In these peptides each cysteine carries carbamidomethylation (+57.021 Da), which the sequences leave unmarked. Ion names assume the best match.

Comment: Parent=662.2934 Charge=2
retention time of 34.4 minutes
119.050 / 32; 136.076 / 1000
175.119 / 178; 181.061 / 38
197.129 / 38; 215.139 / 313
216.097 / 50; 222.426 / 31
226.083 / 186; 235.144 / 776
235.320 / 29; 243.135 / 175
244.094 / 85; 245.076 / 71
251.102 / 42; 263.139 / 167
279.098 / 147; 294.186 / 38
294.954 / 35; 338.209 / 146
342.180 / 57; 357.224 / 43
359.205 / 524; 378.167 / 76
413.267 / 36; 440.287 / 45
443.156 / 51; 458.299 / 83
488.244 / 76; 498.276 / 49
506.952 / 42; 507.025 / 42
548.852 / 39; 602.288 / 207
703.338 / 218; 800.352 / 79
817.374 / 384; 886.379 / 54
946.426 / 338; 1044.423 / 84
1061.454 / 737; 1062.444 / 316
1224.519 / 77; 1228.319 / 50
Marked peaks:
m/z 175.119: y(1)
m/z 359.205: y(3)
m/z 488.244: y(4)
m/z 602.288: y(5)
m/z 703.338: y(6)
m/z 817.374: y(7)
m/z 946.426: y(8)
m/z 1061.454: y(9)
m/z 1224.519: y(10)
m/z 263.139: b(2)
m/z 378.167: b(3)
m/z 1062.444: b(9)
m/z 342.180: y(3)-NH3
m/z 800.352: y(7)-NH3
m/z 1044.423: b(9)-H2O
m/z 235.144: a(2)
m/z 216.097: int. NT
m/z 226.083: int. EN-H2O
m/z 244.094: int. EN
m/z 245.076: int. DE
m/z 251.102: int. YD-CO
m/z 279.098: int. YD
m/z 136.076: imm(Y)
Leading candidate: VYDENTNEPSR 99%
Mods: none
Monoisotopic mass: 1322.5739 Da
Precursor mass error: -1.2 ppm
Protein match: Dual specificity protein phosphatase 10 (DUSP10, Q9Y6W6)
Taxon: Homo sapiens
Order taken from the database: none

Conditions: This one is from Homo sapiens. Fragmentation method: HCD.